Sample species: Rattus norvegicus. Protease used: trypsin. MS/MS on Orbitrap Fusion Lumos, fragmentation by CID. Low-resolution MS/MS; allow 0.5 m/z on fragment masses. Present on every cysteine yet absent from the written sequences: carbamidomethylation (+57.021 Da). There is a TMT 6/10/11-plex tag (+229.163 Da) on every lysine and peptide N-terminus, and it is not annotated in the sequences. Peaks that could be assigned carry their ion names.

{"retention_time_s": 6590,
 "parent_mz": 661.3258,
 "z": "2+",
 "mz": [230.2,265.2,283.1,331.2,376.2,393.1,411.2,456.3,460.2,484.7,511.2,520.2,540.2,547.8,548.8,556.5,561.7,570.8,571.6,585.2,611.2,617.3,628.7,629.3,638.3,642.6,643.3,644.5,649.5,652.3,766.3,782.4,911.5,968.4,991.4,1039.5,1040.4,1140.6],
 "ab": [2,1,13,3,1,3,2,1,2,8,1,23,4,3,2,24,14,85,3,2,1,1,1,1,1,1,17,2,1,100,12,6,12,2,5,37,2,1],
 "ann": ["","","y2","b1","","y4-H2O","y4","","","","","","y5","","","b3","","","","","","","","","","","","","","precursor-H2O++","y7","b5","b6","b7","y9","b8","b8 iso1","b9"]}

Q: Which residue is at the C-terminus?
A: The residue is tyrosine (Y).

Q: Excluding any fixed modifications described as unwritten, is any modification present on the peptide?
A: No, nothing to report.

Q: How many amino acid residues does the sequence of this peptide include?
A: The peptide is 10 residues long.

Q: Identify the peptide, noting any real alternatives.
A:
#1 TPQPEEGATY, probability 0.99

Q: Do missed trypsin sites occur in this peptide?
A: Zero missed sites.

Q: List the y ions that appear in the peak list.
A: y2, y4, y5, y7 and y9.